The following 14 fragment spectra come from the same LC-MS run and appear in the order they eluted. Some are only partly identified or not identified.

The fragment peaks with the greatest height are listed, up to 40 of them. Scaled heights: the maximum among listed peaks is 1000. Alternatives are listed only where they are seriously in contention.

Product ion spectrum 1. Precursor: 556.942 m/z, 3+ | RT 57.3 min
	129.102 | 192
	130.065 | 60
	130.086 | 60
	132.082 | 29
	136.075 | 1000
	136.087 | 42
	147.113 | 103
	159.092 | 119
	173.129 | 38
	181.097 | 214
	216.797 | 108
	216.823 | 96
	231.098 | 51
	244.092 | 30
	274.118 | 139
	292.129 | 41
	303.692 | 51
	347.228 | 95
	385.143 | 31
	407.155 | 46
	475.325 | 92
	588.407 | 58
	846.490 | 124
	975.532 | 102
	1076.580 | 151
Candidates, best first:
- YQDWTEEEIKSIK, probability 99%
Organism: Streptococcus mutans
Order not shown by the fragments: Y1-Q2, S11-I12
Peaks accounted for: y1-H2O+ = 129.102 | y1-NH3+ = 130.086 | imm Y = 136.075 | y1+ = 147.113 | imm W = 159.092 | TE internal = 231.098 | QD internal = 244.092 | b2-H2O+ = 274.118 | b2+ = 292.129 | y3+ = 347.228 | b3+ = 407.155 | y4+ = 475.325 | y5+ = 588.407 | y7+ = 846.490 | y8+ = 975.532 | y9+ = 1076.580

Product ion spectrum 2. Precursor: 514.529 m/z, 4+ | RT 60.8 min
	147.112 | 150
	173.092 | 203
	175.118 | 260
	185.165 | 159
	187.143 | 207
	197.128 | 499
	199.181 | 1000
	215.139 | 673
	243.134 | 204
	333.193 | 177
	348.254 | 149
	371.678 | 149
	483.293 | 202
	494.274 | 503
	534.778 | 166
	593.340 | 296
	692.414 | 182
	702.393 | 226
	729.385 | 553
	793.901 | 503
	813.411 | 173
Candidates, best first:
- ILEIEQQTRHDVVAFTR, probability 90%
Organism: Streptococcus mutans
Order not shown by the fragments: I1-I4, Q6-D11, A14-T16
Peaks accounted for: y1+ = 175.118 | a2+ = 199.181 | LE-CO internal = 215.139 | LE internal = 243.134 | y4+ = 494.274 | y5+ = 593.340 | y6+ = 692.414 | y12++ = 729.385 | y13++ = 793.901

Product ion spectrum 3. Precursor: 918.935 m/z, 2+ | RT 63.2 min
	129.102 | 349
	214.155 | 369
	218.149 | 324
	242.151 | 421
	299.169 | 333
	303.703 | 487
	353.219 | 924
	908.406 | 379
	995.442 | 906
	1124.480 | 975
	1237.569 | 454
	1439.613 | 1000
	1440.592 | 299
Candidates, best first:
- QLGVSDIESASC[Carbamidomethyl]SVGEAK, probability 90%
Organism: Streptococcus mutans
Order not shown by the fragments: Q1-L2, S5-D6, A10-E16, A17-K18
Peaks accounted for: y1-H2O+ = 129.102 | a2+ = 214.155 | y2+ = 218.149 | b2+ = 242.151 | b3+ = 299.169 | y9+ = 908.406 | y10+ = 995.442 | y11+ = 1124.480 | y12+ = 1237.569 | y14+ = 1439.613

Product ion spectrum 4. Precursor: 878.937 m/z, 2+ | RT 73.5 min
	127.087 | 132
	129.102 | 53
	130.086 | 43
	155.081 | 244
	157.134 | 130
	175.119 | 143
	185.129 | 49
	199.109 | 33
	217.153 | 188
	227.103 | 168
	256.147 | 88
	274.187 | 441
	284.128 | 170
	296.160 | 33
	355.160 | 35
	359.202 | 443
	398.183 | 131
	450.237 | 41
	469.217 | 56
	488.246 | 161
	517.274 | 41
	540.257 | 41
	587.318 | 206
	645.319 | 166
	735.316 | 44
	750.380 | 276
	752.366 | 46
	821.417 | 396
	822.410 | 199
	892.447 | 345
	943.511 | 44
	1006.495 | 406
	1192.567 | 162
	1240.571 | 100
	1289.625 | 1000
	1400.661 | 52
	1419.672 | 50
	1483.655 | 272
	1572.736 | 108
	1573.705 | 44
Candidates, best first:
- AIGPEPWNAAYVEPSR, probability 99%
Organism: Streptococcus mutans
Order not shown by the fragments: A1-I2, G3-E5, P14-S15
Peaks accounted for: GP-CO internal = 127.087 | GP internal = 155.081 | a2+ = 157.134 | y1+ = 175.119 | b2+ = 185.129 | PE-CO internal = 199.109 | PE internal = 227.103 | y3+ = 359.202 | PWN internal = 398.183 | b5-H2O+ = 450.237 | PWNA internal = 469.217 | y4+ = 488.246 | PWNAA internal = 540.257 | y5+ = 587.318 | y11++ = 645.319 | y6+ = 750.380 | y7+ = 821.417 | y8+ = 892.447 | y9+ = 1006.495 | y10+ = 1192.567 | y11+ = 1289.625 | y12-H2O+ = 1400.661 | y14+ = 1572.736

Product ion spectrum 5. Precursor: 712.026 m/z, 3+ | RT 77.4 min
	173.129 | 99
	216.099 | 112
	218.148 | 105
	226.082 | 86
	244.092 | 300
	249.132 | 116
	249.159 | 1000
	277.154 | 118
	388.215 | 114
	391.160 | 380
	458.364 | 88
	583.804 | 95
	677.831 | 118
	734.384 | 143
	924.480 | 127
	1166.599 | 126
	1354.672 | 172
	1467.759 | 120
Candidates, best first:
- YINEFLGMSADEKAAYIAK, probability 90%
Organism: Streptococcus mutans
Order not shown by the fragments: Y1-I2, N3-F5, G7-M8, S9-I17, A18-K19
Peaks accounted for: NE-CO internal = 216.099 | y2+ = 218.148 | NE-H2O internal = 226.082 | NE internal = 244.092 | a2+ = 249.159 | b2+ = 277.154 | NEF internal = 391.160 | y11++ = 583.804 | y13++ = 677.831 | y14++ = 734.384 | y11+ = 1166.599 | y13+ = 1354.672 | y14+ = 1467.759

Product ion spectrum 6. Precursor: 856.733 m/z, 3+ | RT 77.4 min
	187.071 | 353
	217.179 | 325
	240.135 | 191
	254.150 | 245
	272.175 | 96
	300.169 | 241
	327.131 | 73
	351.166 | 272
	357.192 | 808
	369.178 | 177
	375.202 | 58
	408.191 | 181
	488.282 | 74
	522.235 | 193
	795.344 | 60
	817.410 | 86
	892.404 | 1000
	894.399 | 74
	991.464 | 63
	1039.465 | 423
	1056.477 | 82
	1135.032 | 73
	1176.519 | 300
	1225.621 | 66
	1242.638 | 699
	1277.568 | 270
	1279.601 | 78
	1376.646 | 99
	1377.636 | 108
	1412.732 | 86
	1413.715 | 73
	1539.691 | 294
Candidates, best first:
- EGISANNTEIYVTHFPC[Carbamidomethyl]INC[Carbamidomethyl]TK, probability 99%
Organism: Streptococcus mutans
Order not shown by the fragments: E1-G2, S4-I10, C17-I18, C20-K22
Peaks accounted for: b2+ = 187.071 | b4-H2O+ = 369.178 | y3+ = 408.191 | y4+ = 522.235 | y6+ = 795.344 | y7+ = 892.404 | y8+ = 1039.465 | y19++ = 1135.032 | y9+ = 1176.519 | y10+ = 1277.568 | y11+ = 1376.646 | y12+ = 1539.691

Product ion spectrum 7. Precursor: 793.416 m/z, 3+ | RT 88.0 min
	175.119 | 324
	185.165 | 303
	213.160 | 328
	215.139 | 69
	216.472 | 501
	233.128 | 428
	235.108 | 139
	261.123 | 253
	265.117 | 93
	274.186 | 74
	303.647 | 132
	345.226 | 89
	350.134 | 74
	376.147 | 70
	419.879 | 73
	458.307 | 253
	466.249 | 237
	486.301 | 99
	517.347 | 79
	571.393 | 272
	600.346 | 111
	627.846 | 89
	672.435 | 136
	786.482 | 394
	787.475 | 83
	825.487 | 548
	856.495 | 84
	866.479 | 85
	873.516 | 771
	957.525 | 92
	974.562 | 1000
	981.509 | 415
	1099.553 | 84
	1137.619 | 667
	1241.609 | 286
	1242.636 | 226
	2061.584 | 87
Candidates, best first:
- KKIFDFSDPYYTSNTLLAVR, probability 99%
Organism: Streptococcus mutans
Order not shown by the fragments: K1-F4, D5-S7, P9-Y10
Peaks accounted for: y1+ = 175.119 | TL internal = 215.139 | PY-CO internal = 233.128 | FS internal = 235.108 | PY internal = 261.123 | YT internal = 265.117 | y2+ = 274.186 | y3+ = 345.226 | DFS internal = 350.134 | DPY internal = 376.147 | y4+ = 458.307 | b4+ = 517.347 | y5+ = 571.393 | y6+ = 672.435 | y7+ = 786.482 | y8-NH3+ = 856.495 | b7+ = 866.479 | y8+ = 873.516 | y9-NH3+ = 957.525 | y9+ = 974.562 | b8+ = 981.509 | y10+ = 1137.619 | b10+ = 1241.609

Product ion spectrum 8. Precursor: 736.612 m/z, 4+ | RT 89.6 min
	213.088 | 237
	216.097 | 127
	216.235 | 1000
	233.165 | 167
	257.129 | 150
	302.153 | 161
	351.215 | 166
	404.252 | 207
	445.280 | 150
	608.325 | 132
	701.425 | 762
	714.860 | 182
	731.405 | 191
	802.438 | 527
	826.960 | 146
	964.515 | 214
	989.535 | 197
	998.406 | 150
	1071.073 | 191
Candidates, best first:
- GIMMENAGPDFEGQFYDKVLPTVKEK, probability 60%
Peaks accounted for: b3+ = 302.153 | y6++ = 351.215 | y3+ = 404.252 | y6+ = 701.425 | y16++ = 964.515 | b10-H2O+ = 998.406

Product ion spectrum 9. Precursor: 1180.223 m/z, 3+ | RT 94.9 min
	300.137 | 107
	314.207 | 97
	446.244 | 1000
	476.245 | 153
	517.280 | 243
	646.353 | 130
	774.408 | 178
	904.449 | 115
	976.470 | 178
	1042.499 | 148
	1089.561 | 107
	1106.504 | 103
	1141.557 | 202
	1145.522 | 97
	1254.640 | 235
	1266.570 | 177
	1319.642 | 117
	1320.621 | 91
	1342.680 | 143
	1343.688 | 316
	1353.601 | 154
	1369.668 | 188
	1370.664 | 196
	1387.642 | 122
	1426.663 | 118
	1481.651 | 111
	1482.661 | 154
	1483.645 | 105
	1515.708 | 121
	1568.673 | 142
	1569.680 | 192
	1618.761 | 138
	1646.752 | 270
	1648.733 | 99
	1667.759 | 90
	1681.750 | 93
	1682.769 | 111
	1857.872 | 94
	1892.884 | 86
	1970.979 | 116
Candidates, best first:
- AC[Carbamidomethyl]EIAEIRSDIEQMPQGYQTELSDGAGISGGQK, probability 90%
Organism: Streptococcus mutans
Order not shown by the fragments: A1-D10, I11-E12, P15-Q16, G17-Q19, T20-E21, S23-D24, G25-A26, G27-I28, S29-K33
Peaks accounted for: y5+ = 476.245 | y7+ = 646.353 | y9+ = 774.408 | y11+ = 976.470 | y12+ = 1089.561 | b10+ = 1145.522 | y14+ = 1319.642 | b12+ = 1387.642 | b13+ = 1515.708 | a14+ = 1618.761 | b14+ = 1646.752 | y17+ = 1667.759 | y19+ = 1892.884
Likely also present: TIVFNTNHDVLDGTETVISGASC[Carbamidomethyl]TTNC[Carbamidomethyl]LAPMAK, 3+, precursor 1179.89. Ions: b3+ = 314.207 | y4+ = 446.244 | y5+ = 517.280 | b9+ = 1042.499 | b10+ = 1141.557 | b11+ = 1254.640 | y12+ = 1353.601 | b12+ = 1369.668 | y14+ = 1481.651 | y15+ = 1568.673

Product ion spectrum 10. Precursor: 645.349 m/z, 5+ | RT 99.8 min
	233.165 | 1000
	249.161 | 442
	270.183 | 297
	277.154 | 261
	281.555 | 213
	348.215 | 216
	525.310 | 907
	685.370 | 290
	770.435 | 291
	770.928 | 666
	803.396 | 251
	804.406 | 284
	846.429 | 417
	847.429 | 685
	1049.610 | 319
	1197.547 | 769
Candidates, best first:
- FLGGIEDM[Oxidation]PRIPDIIYIVDPHKEQIAVK, probability 60%
Peaks accounted for: a2+ = 233.165 | y9++ = 525.310 | y13++ = 770.435 | y9+ = 1049.610

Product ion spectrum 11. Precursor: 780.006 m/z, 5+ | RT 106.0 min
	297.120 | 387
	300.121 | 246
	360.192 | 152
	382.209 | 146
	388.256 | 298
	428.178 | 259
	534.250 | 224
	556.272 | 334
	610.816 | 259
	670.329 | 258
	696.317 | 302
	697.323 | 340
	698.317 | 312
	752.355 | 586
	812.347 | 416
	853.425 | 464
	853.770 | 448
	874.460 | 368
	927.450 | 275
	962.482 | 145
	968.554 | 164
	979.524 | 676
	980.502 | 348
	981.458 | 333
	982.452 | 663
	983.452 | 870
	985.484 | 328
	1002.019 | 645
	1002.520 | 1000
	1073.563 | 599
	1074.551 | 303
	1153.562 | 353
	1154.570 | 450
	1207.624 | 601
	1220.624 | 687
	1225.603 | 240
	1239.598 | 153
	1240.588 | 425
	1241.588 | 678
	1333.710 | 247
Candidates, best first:
- EQGLDNLKVIDLPSDQKPYVYFIFAQDQKDLQK, probability 90%
Order not shown by the fragments: E1-K17, P18-F22, D27-D30, L31-K33
Peaks accounted for: b3-H2O+ = 297.120 | PSD internal = 300.121 | PYV internal = 360.192 | y3+ = 388.256 | PSDQ internal = 428.178 | PSDQK internal = 556.272 | y10++ = 610.816 | b7-H2O+ = 752.355 | y7+ = 874.460 | b9-H2O+ = 979.524 | b9-NH3+ = 980.502 | y8-NH3+ = 985.484 | y16++ = 1002.019 | y8+ = 1002.520 | y9+ = 1073.563 | b11-H2O+ = 1207.624 | y10+ = 1220.624 | y11+ = 1333.710

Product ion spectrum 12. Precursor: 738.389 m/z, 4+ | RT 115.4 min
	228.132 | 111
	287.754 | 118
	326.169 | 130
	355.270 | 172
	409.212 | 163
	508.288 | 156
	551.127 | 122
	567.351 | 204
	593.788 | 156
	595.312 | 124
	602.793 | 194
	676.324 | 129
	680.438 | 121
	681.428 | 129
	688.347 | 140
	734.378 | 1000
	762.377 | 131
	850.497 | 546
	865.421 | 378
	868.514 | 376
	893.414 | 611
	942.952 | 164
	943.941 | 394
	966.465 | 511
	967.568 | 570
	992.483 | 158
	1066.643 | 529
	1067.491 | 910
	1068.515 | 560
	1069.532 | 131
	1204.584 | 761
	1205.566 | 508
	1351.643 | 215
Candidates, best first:
- KILPDITSVVVFDTAFHTTMPEVAYR, probability 99%
Organism: Streptococcus mutans
Order not shown by the fragments: K1-L3, P4-D5, T7-S8, F12-D13, T14-A15, H17-T18, P21-E22, A24-R26
Peaks accounted for: LPD internal = 326.169 | b3+ = 355.270 | y3+ = 409.212 | y4+ = 508.288 | b5+ = 567.351 | y10-H2O++ = 593.788 | y10++ = 602.793 | y11++ = 676.324 | b6+ = 680.438 | y6+ = 734.378 | y13++ = 762.377 | b8-H2O+ = 850.497 | y7+ = 865.421 | b8+ = 868.514 | y15++ = 893.414 | y16++ = 942.952 | y8+ = 966.465 | b9+ = 967.568 | y17++ = 992.483 | b10+ = 1066.643 | y10+ = 1204.584 | y11+ = 1351.643

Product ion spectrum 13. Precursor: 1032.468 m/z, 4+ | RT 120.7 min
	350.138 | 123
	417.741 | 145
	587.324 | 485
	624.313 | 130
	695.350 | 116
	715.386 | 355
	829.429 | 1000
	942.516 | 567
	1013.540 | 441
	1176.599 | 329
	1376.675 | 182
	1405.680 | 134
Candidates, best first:
- SFDTGDSMYNSLESASVDAVM[Oxidation]DDKAVAQYAINQGQNLR, probability 30%
- SFDTGDSM[Oxidation]YNSLESASVDAVMDDKAVAQYAINQGQNLR, probability 30%
Same sequence; the site is what is uncertain.
Peaks accounted for (top candidate): b3+ = 350.138 | y5+ = 587.324 | y6+ = 715.386 | y7+ = 829.429 | y8+ = 942.516 | y9+ = 1013.540 | y10+ = 1176.599

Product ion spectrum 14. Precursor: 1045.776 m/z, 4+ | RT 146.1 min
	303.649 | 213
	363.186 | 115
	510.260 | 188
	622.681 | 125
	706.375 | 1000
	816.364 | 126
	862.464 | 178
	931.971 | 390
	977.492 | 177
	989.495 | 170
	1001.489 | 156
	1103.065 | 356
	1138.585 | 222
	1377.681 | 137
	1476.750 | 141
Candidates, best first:
- MGSTAVDMIKNDSELELAALLDPFAAEKEIDGVPVFTDK, probability 60%
Peaks accounted for: y3+ = 363.186 | y4+ = 510.260 | y6+ = 706.375 | y8+ = 862.464 | y17++ = 931.971 | y9+ = 977.492 | y18++ = 989.495 | y13+ = 1476.750

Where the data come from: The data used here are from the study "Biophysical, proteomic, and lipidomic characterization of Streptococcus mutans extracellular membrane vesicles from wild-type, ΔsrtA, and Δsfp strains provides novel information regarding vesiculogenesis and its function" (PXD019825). Sampled organism(s): Streptococcus mutans serotype C. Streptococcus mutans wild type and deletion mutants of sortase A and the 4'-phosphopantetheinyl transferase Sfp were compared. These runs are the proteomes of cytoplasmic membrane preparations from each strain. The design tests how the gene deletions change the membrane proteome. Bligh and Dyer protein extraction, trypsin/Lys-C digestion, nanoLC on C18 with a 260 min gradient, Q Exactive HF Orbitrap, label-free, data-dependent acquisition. Proteolysis was carried out with trypsin. The experiment used Q Exactive HF as its mass spectrometer.